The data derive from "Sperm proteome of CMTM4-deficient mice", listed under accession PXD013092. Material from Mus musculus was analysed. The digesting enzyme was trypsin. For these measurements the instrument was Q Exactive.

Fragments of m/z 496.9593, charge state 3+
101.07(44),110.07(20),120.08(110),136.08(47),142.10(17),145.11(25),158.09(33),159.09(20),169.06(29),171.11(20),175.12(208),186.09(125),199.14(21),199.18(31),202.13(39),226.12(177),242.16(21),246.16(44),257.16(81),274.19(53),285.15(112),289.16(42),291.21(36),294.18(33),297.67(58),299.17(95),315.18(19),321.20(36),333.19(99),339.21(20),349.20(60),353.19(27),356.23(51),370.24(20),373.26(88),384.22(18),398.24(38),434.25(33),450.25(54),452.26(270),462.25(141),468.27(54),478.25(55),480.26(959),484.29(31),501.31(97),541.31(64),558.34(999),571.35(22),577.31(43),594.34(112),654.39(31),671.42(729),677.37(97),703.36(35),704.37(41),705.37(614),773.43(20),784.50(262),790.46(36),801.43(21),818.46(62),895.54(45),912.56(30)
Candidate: (itraq4)-TSFPQILGQVVR [very high, 99%]
Elemental formula: C65[13C]3H113N18[15N]O18 | Calculated mass: 1487.8582 Da | Precursor error: -1.4 ppm | Intensity explained: 86% | Bond coverage: 11 of 11 | Protein: GPI inositol-deacylase (Pgap1, Q3UUQ7) | Location: 581-592 | Order not shown by the fragments: none
Fragment annotation: Imm-Q at 101.07; Imm-F at 120.08; cleaved tag at 145.11; y1-NH3 at 158.09; LG internal at 171.11; y1 at 175.12; GQ internal at 186.09; VV internal at 199.14; PQ internal at 226.12; b1 at 246.16; y2-NH3 at 257.16; y2 at 274.19; GQV internal at 285.15; LGQ internal at 299.17; b2-H2O at 315.18; b2 at 333.19; y3-NH3 at 356.23; y3 at 373.26; GQVV internal at 384.22; LGQV internal at 398.24; a3 at 452.26; b3-H2O at 462.25; b3 at 480.26; y4-NH3 at 484.29; y4 at 501.31; y5-NH3 at 541.31; y5 at 558.34; b4 at 577.31; y6-NH3 at 654.39; y6 at 671.42; a5 at 677.37; b5 at 705.37; y7 at 784.50; a6 at 790.46; b6-NH3 at 801.43; b6 at 818.46; y8-NH3 at 895.54; y8 at 912.56